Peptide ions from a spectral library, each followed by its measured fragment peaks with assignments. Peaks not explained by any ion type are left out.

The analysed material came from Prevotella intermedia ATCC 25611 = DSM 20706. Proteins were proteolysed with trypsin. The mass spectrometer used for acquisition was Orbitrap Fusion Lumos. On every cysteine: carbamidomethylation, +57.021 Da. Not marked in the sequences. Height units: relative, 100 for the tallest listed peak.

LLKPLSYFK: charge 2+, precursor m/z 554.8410
84.081	11	immonium K-NH3
86.097	22	immonium L/I
120.081	12	immonium F
129.103	100	y1-H2O
130.087	4	y1-NH3
136.076	19	immonium Y
147.114	12	y1
199.182	29	a2
227.177	7	b2
242.188	9	internal LK
294.183	7	y2
298.178	5	internal PLS
377.713	4	y6^2
433.248	8	y7-NH3^2
441.761	21	y7^2
457.247	4	y3
461.243	5	internal PLSY
498.303	3	y8^2
544.280	9	y4
608.313	4	internal PLSYF
657.366	4	y5
736.408	8	y6-H2O
754.419	95	y6
864.503	3	y7-H2O
882.514	27	y7
995.597	4	y8
ID confidence: 0.99